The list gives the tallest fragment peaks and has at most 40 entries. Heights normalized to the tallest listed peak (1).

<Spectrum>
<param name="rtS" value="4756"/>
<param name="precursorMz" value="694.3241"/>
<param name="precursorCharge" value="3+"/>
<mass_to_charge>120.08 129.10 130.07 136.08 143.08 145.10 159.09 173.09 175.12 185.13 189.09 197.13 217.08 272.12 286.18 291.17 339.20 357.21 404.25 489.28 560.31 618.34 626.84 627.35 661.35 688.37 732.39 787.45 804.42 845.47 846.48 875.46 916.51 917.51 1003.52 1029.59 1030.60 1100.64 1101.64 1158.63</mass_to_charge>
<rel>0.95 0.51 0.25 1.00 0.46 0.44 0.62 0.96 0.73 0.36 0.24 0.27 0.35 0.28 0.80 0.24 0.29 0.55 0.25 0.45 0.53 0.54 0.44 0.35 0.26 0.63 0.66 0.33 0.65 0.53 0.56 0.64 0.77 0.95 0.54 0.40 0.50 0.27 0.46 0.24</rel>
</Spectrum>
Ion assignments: 136.08 = imm Y, 143.08 = b2, 159.09 = imm W, 175.12 = y1, 272.12 = b3, 618.34 = y5, 804.42 = y6, 875.46 = y7, 1003.52 = y8
First choice: AAEMDPVNSYQAWQLMAR (90%)
Backbone bonds with an ion: 7 of 17
Neutral mass: 2079.950 Da
Order taken from the database: M4-Y10, Q14-A17

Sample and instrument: Species: Homo sapiens. Pull-down of endogenously NeonGreen-tagged DNA polymerase theta (Polθ) from nuclear extracts of HEK-293T knock-in cells to identify its binding partners, compared with the same beads incubated in extracts of untagged parental HEK cells. The study addresses how Polθ repairs DNA double-strand breaks in mitosis and interacts with homologous recombination proteins; three independent experiments were analysed. Sample conditions: strain: HEK-293T; material: nuclear extract; extract: mNeonGreen-Trap immunoprecipitation. The proteins underwent trypsin digestion. Peptides were fragmented with HCD and the spectra were recorded on Orbitrap Exploris 480.